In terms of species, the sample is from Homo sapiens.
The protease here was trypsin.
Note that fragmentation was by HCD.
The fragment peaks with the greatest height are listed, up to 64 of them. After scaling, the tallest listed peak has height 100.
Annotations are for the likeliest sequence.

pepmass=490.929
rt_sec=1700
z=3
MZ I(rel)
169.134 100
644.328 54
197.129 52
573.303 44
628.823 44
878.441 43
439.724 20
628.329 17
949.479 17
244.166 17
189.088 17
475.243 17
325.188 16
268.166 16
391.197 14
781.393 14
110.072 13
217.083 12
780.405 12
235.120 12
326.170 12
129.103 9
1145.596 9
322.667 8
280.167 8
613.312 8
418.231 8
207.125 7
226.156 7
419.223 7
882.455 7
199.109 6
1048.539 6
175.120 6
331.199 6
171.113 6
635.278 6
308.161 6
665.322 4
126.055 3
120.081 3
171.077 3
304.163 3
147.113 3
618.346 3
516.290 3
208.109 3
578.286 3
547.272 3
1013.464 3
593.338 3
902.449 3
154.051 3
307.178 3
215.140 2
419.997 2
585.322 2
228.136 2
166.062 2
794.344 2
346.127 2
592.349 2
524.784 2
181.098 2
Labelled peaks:
mz,ion
110.072,imm. H
129.103,y1-H2O
147.113,y1
169.134,a2
171.113,int. VA
189.088,int. ES-CO
197.129,b2
207.125,int. PH-CO
217.083,int. ES
226.156,y2-H2O
228.136,int. VQ
235.120,int. PH
244.166,y2
268.166,int. PVA
307.178,b3-H2O
308.161,b3-NH3
322.667,y6^2
325.188,b3
331.199,y3
391.197,y7^2
418.231,y4
439.724,y8^2
475.243,y9^2
547.272,y5
573.303,y11^2
592.349,b6
628.329,y12-H2O^2
628.823,y12-NH3^2
635.278,int. PHPESS
644.328,y6
781.393,y7
878.441,y8
949.479,y9
1048.539,y10
1145.596,y11
Proposed peptide: PVQPVAPHPESSPK isolated at M+1 (prob. 75%); PVQ[Deamidated]PVAPHPESSPK (prob. 15%)
A deamidated peptide is hard to tell from a heavier isotope of the unmodified one.
Species: Homo sapiens
Neutral mass: 1469.765 Da (M+1 peak)